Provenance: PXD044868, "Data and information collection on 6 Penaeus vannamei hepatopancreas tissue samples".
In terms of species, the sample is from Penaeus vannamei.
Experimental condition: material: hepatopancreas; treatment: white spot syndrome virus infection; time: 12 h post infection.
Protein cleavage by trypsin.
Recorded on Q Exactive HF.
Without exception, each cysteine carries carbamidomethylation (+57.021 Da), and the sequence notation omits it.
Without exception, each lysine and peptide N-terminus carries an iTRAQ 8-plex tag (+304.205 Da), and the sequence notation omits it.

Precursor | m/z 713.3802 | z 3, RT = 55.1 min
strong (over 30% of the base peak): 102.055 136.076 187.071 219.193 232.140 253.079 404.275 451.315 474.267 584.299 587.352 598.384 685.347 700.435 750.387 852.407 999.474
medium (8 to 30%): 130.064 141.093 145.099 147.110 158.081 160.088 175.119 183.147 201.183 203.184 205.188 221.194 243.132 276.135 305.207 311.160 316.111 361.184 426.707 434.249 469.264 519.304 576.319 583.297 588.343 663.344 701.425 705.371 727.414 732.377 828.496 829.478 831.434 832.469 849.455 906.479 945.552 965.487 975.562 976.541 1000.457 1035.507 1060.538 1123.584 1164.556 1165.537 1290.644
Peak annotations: 451.315: y1 +K, 598.384: y2 +F, 945.552: y5 +AFE, 434.249: b1 +E, 576.319: b3 +AA, 705.371: b4 +E, 852.407: b5 +M(+15.99), 965.487: b6 +I, 102.055: immonium E
Peptide: EAAEM(+15.99)IIDAFEFK - 0.90
Mods: oxidation on M5; Chemical formula: C83[13C]14H152N20[15N]2O29S; Share of listed intensity explained: 16%; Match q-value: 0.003; Order taken from the database: I7-D8, A9-E11